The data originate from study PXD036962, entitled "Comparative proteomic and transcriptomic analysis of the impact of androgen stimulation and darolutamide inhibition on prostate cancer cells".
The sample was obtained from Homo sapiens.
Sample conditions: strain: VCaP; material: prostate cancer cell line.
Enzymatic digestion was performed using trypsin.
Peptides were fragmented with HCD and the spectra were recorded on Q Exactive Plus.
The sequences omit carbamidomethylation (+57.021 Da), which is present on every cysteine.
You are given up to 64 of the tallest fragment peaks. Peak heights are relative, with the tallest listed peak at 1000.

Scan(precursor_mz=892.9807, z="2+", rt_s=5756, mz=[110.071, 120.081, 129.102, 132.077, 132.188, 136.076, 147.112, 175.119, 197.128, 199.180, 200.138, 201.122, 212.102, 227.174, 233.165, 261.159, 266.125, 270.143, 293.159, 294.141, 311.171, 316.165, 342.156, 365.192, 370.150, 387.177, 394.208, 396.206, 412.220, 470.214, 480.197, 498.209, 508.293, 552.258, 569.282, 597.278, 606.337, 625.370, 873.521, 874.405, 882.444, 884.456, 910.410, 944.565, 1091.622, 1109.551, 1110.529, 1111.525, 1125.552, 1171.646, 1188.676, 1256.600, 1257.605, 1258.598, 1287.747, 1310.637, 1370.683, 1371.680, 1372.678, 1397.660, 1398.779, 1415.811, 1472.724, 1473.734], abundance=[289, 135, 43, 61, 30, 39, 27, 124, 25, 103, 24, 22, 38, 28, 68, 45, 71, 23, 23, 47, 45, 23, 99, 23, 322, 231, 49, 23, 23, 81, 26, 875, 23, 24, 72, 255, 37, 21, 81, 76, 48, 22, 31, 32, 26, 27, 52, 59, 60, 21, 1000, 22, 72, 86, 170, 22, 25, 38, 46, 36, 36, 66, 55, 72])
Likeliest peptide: (fo)-GFHQVPFAPIVFIER [very likely, 85%]
Mods: formylation on the N-terminus | Elemental formula: C87H125N21O20 | Theoretical neutral mass: 1783.9410 Da | Precursor error: +3.3 ppm | Bond coverage: 6 of 14 | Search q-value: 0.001 | From protein: Glutamine--tRNA ligase (QARS1, P47897) | Residues: 602-616 | Organism: Homo sapiens | Precursor neutral mass: 1783.947 Da | Order not fixed by the main ion series: G1-H3, F7-A8, P9-E14
Marked peaks: 1188.676 (y10); 498.209 (b4); 370.150 (b3); 110.071 (Imm-H); 597.278 (b5); 1287.747 (y11); 120.081 (Imm-F); 175.119 (y1); 342.156 (a3); 470.214 (a4); 873.521 (y7); 569.282 (a5); 266.125 (int(HQ)); 233.165 (int(FI-CO)); 1415.811 (y12); 261.159 (int(FI)); 1398.779 (y12-NH3); 480.197 (b4-H2O); 1091.622 (y9); 197.128 (int(VP)); 365.192 (int(HQV)); 316.165 (int(PFA)); 884.456 (precursor-NH3++); 1171.646 (y10-NH3); 625.370 (int(PFAPIV))